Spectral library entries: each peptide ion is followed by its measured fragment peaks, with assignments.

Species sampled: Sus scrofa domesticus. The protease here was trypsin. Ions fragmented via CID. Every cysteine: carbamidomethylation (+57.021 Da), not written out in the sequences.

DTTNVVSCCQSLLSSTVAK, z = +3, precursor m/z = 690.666
67.053(0.10); 70.063(0.14)
72.080(0.46) immonium V; 84.042(0.10)
86.095(0.76) immonium L/I; 87.054(0.23) immonium N
129.097(0.18); 133.039(0.21)
133.084(0.10); 136.074(0.13)
144.063(0.24); 147.110(0.13) y1
174.128(0.09); 186.123(0.12)
189.085(0.15) a2; 198.086(0.13) int. TN-18
216.095(0.26) int. TN; 217.078(0.16) b2
218.151(0.25) y2; 248.069(0.19) int. SC
282.108(0.20); 289.094(0.11) int. CQ
300.118(0.24) b3-18; 317.213(0.13) y3
322.133(0.09); 414.157(0.25) b4-18
432.168(0.31) b4; 449.128(0.13)
486.217(0.21); 487.274(0.10)
503.248(0.14); 504.242(0.15)
505.289(0.12) y5; 513.228(0.19) b5-18
514.215(0.17) b5-17; 516.296(0.12)
531.239(0.81) b5; 536.161(0.19)
548.797(0.10); 592.326(1.00) y6
597.315(0.19) y11(2+); 612.294(0.20) b6-18
613.285(0.13) b6-17; 618.274(0.31)
623.193(0.12); 626.743(0.09)
630.304(0.40) b6; 635.214(0.10)
675.377(0.15); 677.319(0.11) y12(2+)
692.380(0.12); 693.394(0.20)
705.411(0.87) y7; 715.331(0.09)
720.850(0.16) y13(2+); 721.348(0.18) y13(2+) 13C
736.279(0.09); 770.379(0.21) y14(2+)
818.489(0.31) y8; 905.524(0.30) y9
922.011(0.10); 943.441(0.09)
1033.591(0.12) y10; 1349.369(0.10)
Posterior probability: 99%